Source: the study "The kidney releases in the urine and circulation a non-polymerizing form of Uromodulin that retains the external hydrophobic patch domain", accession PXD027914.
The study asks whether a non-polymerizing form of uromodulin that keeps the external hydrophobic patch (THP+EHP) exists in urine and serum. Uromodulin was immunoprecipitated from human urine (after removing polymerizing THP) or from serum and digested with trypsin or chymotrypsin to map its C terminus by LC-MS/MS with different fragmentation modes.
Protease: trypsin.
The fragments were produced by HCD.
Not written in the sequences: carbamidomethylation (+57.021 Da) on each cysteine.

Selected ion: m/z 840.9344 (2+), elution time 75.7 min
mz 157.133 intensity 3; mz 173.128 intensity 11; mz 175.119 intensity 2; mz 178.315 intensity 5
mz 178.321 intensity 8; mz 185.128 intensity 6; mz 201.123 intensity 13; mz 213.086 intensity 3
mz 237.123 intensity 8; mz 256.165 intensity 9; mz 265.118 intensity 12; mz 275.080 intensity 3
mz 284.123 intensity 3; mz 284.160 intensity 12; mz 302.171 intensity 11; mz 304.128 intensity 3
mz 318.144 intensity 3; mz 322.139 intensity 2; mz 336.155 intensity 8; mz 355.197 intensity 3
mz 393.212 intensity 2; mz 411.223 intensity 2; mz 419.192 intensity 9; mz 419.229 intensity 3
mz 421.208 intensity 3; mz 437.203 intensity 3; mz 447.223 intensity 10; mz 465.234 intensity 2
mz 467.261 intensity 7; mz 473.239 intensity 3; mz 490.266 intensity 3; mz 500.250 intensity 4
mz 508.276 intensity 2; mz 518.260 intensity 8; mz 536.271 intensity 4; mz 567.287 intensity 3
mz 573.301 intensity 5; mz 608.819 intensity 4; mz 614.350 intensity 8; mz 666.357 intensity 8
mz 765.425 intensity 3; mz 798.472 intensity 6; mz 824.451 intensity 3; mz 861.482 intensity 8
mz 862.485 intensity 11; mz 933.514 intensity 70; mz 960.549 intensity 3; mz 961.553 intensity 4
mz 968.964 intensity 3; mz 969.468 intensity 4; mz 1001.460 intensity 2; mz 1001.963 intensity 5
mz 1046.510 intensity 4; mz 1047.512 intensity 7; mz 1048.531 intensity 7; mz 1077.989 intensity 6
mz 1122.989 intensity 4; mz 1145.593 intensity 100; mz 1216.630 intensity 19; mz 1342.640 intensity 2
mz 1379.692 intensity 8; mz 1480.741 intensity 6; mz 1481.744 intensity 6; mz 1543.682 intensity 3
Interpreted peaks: [(1145.593, "y10"), (933.514, "y8"), (1216.630, "y11"), (201.123, "b2"), (265.118, "TY internal"), (284.160, "b3-H2O"), (302.171, "b3"), (173.128, "a2"), (447.223, "b4-H2O"), (336.155, "TYA internal"), (518.260, "b5-H2O"), (666.357, "y5"), (237.123, "TY-CO internal"), (1379.692, "y12"), (467.261, "y8^2"), (1481.744, "y13 iso1"), (1480.741, "y13"), (573.301, "y10^2"), (536.271, "b5"), (608.819, "y11^2"), (284.123, "APD internal"), (765.425, "y6"), (567.287, "y4"), (213.086, "PD internal"), (318.144, "TYA-H2O internal"), (175.119, "y1"), (508.276, "a5"), (465.234, "b4")]
First choice: TVTYAPDPAVVQTYR
Conf.: 99%
Formula: C76H117N19O24
Calculated monoisotopic mass: 1679.8519 Da
Error: +1.4 ppm
Stretches of unproven order: T1-V2, P6-D7, P8-A9, Q12-Y14